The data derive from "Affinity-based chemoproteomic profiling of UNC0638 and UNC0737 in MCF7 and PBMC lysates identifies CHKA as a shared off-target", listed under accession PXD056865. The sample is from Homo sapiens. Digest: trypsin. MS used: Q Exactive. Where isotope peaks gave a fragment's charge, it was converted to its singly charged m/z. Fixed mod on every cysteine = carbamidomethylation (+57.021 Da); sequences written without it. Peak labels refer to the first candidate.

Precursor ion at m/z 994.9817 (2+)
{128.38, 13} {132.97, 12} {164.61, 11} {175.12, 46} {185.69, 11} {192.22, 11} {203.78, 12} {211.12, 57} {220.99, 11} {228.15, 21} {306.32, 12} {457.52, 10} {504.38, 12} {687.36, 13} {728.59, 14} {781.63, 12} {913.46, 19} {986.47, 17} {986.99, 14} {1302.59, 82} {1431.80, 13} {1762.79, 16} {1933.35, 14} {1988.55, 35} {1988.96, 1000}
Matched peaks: y_1+ +R (175.12) | b_2+ +AR (228.15) | b_6+ (687.36) | b_8+ +PE (913.46) | b_12+ (1302.59) | b_2-NH3+ (211.12) | precursor-NH3++ (986.47) | precursor+ (1988.96)
Proposed peptides:
1. ARPSQFPEQSSSAQQNAR (confidence 90%)
Elemental formula: C81H129N29O30
Monoisotopic mass: 1987.9460 Da
Share of listed intensity explained: 84%
Bond coverage: 5 of 17
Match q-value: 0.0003
From protein: Isoform 2 of Kinesin-like protein KIF2A (KIF2A, O00139-2)
Position in protein: 91-108
Taxon: Homo sapiens
Residues the ladder does not order: A1-R2, P3-F6, P7-E8, Q9-S12, A13-A17